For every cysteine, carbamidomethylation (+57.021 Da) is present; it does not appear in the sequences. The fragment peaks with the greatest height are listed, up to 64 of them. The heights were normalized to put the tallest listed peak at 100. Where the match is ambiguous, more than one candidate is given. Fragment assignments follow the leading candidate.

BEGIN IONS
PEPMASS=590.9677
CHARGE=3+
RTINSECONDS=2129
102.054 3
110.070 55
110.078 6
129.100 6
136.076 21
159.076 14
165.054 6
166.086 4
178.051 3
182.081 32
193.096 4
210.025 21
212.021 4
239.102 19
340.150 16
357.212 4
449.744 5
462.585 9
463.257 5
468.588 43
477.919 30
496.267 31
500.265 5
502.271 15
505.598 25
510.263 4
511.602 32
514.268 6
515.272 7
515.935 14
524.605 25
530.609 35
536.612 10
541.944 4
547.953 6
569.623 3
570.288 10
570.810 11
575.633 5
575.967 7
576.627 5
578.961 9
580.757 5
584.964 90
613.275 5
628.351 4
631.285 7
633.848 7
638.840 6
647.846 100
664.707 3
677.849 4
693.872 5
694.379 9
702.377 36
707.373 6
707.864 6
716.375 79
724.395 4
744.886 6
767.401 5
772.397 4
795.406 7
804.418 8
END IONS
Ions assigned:
  182.08 y1
  239.10 y2
  340.15 y3
  631.29 y6
  547.95 y15(3+)
  449.74 b8(2+)
  514.27 b9(2+)
  570.81 b10(2+)
  647.85 b12(2+)
  716.38 b13(2+)
  795.41 b15(2+)
  613.28 y6-H2O
  677.85 y12-NH3(2+)
  638.84 b12-H2O(2+)
  707.37 b13-H2O(2+)
  707.86 b13-NH3(2+)
  102.05 a1
  159.08 a2
  584.96 prec-H2O(3+)
  110.07 immonium H
  136.08 immonium Y
Top hit: EGNVRVSRELPGHTGY, probable
Mods: none
Calculated monoisotopic mass: 1769.8809 Da
Precursor mass error: +0.2 ppm
Matched intensity: 51%
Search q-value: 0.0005
Precursor neutral mass: 1769.881 Da
Cleavage: one end was not made by the enzyme
Order not shown by the fragments: G2-R8, P11-G12

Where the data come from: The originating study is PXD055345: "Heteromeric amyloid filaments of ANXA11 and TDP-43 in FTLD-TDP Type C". Material from Homo sapiens was analysed. Recorded for this sample: material: prefrontal cortex, sarkosyl-insoluble filament extract; clinical group: FTLD-TDP type C; extract: sarkosyl-insoluble, chymotrypsin digest; fraction: 2. Protein cleavage by chymotrypsin. MS2 spectra: HCD, acquired on Q Exactive Plus.